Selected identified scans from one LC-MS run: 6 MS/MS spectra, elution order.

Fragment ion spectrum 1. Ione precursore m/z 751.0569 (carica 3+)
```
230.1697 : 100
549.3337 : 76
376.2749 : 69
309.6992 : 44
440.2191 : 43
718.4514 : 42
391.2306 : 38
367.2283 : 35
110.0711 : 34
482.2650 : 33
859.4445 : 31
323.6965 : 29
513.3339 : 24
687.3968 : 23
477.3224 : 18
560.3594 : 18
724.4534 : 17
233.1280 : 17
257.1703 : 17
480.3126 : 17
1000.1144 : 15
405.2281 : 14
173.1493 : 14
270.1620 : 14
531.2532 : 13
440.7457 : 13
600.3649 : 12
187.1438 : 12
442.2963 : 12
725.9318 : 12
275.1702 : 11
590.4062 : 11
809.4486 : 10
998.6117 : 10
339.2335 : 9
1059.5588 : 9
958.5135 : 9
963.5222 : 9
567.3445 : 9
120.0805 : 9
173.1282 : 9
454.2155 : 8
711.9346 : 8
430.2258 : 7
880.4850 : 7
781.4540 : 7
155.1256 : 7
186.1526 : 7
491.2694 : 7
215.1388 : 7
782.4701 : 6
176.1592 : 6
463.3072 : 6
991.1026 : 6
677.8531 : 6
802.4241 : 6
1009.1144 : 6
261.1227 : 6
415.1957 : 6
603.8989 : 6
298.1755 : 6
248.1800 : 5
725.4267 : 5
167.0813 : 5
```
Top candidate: [TMT6plex]-HLS[Phospho]PYATLTVGDSSHK[TMT6plex] 0.99
Matched peaks: 376.2749 = y1, 513.3339 = y2, 257.1703 = y2²⁺, 600.3649 = y3, 687.3968 = y4, 802.4241 = y5, 859.4445 = y6, 430.2258 = y6²⁺, 958.5135 = y7, 1059.5588 = y8, 367.2283 = b1, 480.3126 = b2, 454.2155 = b5²⁺, 549.3337 = b3-H3PO4, 275.1702 = b3-H3PO4²⁺, 323.6965 = b4-H3PO4²⁺, 809.4486 = b5-H3PO4, 405.2281 = b5-H3PO4²⁺, 880.4850 = b6-H3PO4, 440.7457 = b6-H3PO4²⁺, 491.2694 = b7-H3PO4²⁺, 531.2532 = b7-H2O²⁺, 339.2335 = a1, 187.1438 = int. TL-CO, 215.1388 = int. TL, 233.1280 = int. PY-CO, 261.1227 = int. PY, 110.0711 = imm. H, 230.1697 = cleaved tag

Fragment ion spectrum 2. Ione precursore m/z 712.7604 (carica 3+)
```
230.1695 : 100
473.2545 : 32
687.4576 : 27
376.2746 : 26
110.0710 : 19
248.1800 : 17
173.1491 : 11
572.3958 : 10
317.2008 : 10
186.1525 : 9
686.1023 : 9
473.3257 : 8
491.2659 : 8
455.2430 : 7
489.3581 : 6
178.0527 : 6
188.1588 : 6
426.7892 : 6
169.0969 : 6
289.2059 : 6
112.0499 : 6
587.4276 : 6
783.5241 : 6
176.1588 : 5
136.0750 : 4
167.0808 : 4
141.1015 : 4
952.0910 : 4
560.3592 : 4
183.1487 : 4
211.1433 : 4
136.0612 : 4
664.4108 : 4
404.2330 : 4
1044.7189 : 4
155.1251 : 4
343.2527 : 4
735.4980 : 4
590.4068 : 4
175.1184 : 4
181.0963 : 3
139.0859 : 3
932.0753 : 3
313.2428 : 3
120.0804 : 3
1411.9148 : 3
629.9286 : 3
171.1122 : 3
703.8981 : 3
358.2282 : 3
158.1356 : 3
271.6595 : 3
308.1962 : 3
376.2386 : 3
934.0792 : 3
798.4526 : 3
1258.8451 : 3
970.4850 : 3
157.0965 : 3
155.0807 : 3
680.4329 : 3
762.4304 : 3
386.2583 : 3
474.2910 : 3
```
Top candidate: [TMT6plex]-SSS[Phospho]PPILTK[TMT6plex]PTLK[TMT6plex] 0.90; or [TMT6plex]-SSSPPILT[Phospho]K[TMT6plex]PTLK[TMT6plex] 0.10
Matched peaks (first sequence): 376.2746 = y1, 489.3581 = y2, 590.4068 = y3, 687.4576 = y4, 1044.7189 = y5, 1258.8451 = y7, 629.9286 = y7²⁺, 783.5241 = y10²⁺, 317.2008 = b1, 404.2330 = b2, 572.3958 = y3-H2O, 473.2545 = b3-H3PO4, 289.2059 = a1, 376.2386 = a2, 308.1962 = int. PPI, 230.1695 = cleaved tag

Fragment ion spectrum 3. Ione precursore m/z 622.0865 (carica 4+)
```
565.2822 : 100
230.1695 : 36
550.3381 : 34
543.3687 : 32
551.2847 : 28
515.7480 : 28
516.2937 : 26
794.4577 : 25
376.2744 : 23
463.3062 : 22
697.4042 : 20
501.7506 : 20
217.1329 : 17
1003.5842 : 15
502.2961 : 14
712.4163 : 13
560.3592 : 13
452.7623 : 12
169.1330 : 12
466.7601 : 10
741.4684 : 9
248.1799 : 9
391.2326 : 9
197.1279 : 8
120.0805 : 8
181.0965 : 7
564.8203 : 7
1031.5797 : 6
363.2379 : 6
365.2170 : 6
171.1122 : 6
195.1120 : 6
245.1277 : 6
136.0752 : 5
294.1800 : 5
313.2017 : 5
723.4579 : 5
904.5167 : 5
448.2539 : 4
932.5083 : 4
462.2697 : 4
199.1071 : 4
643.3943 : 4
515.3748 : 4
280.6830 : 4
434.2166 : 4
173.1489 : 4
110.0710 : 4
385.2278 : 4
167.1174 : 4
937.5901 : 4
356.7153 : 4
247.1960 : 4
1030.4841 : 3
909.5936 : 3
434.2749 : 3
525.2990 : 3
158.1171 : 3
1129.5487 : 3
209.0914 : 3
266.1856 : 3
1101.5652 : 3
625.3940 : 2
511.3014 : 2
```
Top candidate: [TMT6plex]-ARVS[Phospho]SGYVPPPVATPFSSK[TMT6plex] 0.90; or [TMT6plex]-ARVSS[Phospho]GYVPPPVATPFSSK[TMT6plex] 0.05
Matched peaks (first sequence): 376.2744 = y1, 463.3062 = y2, 550.3381 = y3, 697.4042 = y4, 794.4577 = y5, 448.2539 = y6²⁺, 434.2166 = b6²⁺, 1030.4841 = b7, 515.7480 = b7²⁺, 1129.5487 = b8, 565.2822 = b8²⁺, 625.3940 = b4-H3PO4, 313.2017 = b4-H3PO4²⁺, 356.7153 = b5-H3PO4²⁺, 385.2278 = b6-H3PO4²⁺, 932.5083 = b7-H3PO4, 466.7601 = b7-H3PO4²⁺, 1031.5797 = b8-H3PO4, 516.2937 = b8-H3PO4²⁺, 564.8203 = b9-H3PO4²⁺, 1101.5652 = a8, 167.1174 = int. PP-CO, 169.1330 = int. VP-CO, 171.1122 = int. VA, 181.0965 = int. TP-H2O, 195.1120 = int. PP, 197.1279 = int. VP, 199.1071 = int. TP, 217.1329 = int. PF-CO, 245.1277 = int. PF, 294.1800 = int. VPP, 365.2170 = int. PPVA, 391.2326 = int. VPPP, 462.2697 = int. PPPVA, 120.0805 = imm. F, 136.0752 = imm. Y, 230.1695 = cleaved tag

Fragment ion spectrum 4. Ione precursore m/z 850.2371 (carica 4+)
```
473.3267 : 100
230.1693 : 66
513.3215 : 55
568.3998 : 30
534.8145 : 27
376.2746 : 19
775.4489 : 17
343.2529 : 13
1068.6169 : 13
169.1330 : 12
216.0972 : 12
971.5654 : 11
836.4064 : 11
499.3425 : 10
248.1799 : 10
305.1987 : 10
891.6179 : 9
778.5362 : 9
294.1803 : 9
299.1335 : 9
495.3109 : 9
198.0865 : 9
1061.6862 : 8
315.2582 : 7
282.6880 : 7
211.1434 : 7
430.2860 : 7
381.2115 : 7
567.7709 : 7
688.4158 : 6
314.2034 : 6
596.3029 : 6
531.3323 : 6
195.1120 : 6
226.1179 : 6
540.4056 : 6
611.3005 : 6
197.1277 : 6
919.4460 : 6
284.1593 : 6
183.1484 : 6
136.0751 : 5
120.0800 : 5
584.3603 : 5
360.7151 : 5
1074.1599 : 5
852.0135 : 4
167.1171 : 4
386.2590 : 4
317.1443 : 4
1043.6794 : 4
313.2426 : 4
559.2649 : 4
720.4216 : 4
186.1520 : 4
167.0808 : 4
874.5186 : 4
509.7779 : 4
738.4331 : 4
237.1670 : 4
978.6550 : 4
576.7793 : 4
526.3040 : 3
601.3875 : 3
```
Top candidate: [TMT6plex]-IST[Phospho]PQTNTVPIK[TMT6plex]PLISTPPVSSQPK[TMT6plex] 0.98
Matched peaks: 376.2746 = y1, 473.3267 = y2, 237.1670 = y2²⁺, 601.3875 = y3, 688.4158 = y4, 775.4489 = y5, 874.5186 = y6, 971.5654 = y7, 1068.6169 = y8, 534.8145 = y8²⁺, 1074.1599 = y16²⁺, 343.2529 = b1, 430.2860 = b2, 611.3005 = b3, 836.4064 = b5, 584.3603 = y3-NH3, 526.3040 = y8-NH3²⁺, 513.3215 = b3-H3PO4, 738.4331 = b5-H3PO4, 919.4460 = b6-H2O, 315.2582 = a1, 167.1171 = int. PP-CO, 169.1330 = int. VP-CO, 183.1484 = int. PI-CO, 195.1120 = int. PP, 197.1277 = int. VP, 198.0865 = int. TN-H2O, 211.1434 = int. PI, 216.0972 = int. TN, 226.1179 = int. PQ, 284.1593 = int. PVS, 294.1803 = int. PPV, 299.1335 = int. TNT-H2O, 314.2034 = int. LIS, 317.1443 = int. TNT, 381.2115 = int. PPVS, 568.3998 = int. PIK[TMT6plex], 596.3029 = int. PPVSSQ, 778.5362 = int. PIK[TMT6plex]PL, 891.6179 = int. PIK[TMT6plex]PLI, 230.1693 = cleaved tag

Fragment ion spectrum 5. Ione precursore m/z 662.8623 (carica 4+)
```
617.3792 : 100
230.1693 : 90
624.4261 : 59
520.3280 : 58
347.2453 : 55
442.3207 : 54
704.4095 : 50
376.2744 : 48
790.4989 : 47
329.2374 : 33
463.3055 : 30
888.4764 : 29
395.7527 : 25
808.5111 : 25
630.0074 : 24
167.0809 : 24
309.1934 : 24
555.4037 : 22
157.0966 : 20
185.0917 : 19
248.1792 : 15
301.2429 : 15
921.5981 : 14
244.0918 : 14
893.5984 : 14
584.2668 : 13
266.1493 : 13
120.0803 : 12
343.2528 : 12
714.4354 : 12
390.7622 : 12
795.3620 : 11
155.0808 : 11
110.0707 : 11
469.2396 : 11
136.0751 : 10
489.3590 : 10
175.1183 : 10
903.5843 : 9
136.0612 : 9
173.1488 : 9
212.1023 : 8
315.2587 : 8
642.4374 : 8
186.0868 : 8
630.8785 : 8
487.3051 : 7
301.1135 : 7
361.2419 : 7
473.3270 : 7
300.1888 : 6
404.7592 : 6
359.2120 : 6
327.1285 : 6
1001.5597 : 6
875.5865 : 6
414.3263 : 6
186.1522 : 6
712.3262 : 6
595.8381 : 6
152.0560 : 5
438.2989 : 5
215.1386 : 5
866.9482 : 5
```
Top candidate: [TMT6plex]-VLLS[Phospho]PSIPSVGQDQTLSPGSK[TMT6plex] 0.98
Matched peaks: 376.2744 = y1, 463.3055 = y2, 520.3280 = y3, 617.3792 = y4, 309.1934 = y4²⁺, 704.4095 = y5, 329.2374 = b1, 442.3207 = b2, 555.4037 = b3, 300.1888 = y4-H2O²⁺, 624.4261 = b4-H3PO4, 808.5111 = b6-H3PO4, 888.4764 = b6-H2O, 921.5981 = b7-H3PO4, 1001.5597 = b7-H2O, 301.2429 = a1, 414.3263 = a2, 155.0808 = int. PG, 157.0966 = int. VG, 167.0809 = int. PS-H2O, 185.0917 = int. PS, 186.0868 = int. GQ, 215.1386 = int. TL, 244.0918 = int. QD, 301.1135 = int. GQD, 469.2396 = int. PSVGQ, 584.2668 = int. PSVGQD, 230.1693 = cleaved tag

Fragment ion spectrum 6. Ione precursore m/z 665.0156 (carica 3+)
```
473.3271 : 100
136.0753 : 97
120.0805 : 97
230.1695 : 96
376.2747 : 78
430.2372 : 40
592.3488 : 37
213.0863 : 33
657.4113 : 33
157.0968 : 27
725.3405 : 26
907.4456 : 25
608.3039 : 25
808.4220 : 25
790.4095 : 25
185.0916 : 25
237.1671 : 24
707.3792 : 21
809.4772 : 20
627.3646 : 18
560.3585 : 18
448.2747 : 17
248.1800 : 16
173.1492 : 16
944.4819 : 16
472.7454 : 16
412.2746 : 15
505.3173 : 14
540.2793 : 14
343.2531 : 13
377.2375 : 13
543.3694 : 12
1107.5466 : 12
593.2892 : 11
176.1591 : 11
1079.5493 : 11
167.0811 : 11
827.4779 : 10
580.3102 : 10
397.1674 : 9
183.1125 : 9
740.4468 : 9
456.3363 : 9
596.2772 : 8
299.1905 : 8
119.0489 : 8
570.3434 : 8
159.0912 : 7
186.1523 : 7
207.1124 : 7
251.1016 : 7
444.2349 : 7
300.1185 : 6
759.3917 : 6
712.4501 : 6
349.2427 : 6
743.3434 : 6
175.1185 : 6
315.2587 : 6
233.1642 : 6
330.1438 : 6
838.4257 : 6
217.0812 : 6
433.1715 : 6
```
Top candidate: [TMT6plex]-S[Phospho]LTNLSFLTDSEK[TMT6plex] 0.98
Matched peaks: 376.2747 = y1, 505.3173 = y2, 592.3488 = y3, 707.3792 = y4, 808.4220 = y5, 397.1674 = b1, 725.3405 = b4, 838.4257 = b5, 790.4095 = y5-H2O, 412.2746 = b2-H3PO4, 593.2892 = b3-H2O, 627.3646 = b4-H3PO4, 740.4468 = b5-H3PO4, 827.4779 = b6-H3PO4, 907.4456 = b6-H2O, 120.0805 = imm. F, 230.1695 = cleaved tag

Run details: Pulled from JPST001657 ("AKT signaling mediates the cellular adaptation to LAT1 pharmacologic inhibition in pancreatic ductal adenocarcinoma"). Sample organism: Homo sapiens. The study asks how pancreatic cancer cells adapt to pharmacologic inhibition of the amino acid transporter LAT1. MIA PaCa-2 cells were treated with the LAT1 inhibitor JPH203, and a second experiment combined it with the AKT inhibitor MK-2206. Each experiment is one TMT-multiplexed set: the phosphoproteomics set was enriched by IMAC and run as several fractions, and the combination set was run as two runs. Cell lysates digested, labelled with tandem mass tags, phosphopeptides enriched by immobilized metal affinity chromatography (stepwise elution fractions); LC-MS/MS on a Q Exactive with MS2-based TMT quantitation. Peptides were generated by digestion with trypsin. Which instrument? Q Exactive.